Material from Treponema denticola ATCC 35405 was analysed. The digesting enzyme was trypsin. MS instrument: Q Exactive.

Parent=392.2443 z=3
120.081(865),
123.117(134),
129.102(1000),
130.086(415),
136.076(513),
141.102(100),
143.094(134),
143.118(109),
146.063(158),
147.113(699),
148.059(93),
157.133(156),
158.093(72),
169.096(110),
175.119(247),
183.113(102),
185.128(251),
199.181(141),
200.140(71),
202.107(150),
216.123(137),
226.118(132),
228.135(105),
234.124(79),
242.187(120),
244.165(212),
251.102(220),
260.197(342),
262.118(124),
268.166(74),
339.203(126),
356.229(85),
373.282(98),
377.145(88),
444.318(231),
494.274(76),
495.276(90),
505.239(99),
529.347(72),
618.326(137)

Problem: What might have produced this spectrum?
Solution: LKNFDIALIK, confident

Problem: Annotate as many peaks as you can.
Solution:
y(1): 147.113
y(2): 260.197
y(3): 373.282
y(4): 444.318
b(2): 242.187
b(3): 356.229
b(5): 618.326
y(1)-H2O: 129.102
y(1)-NH3: 130.086
b(3)-NH3: 339.203
int(NFD): 377.145
int(KNFD): 505.239
F immonium: 120.081

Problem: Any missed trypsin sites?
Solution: Yes, 1; the enzyme did not cut after K2.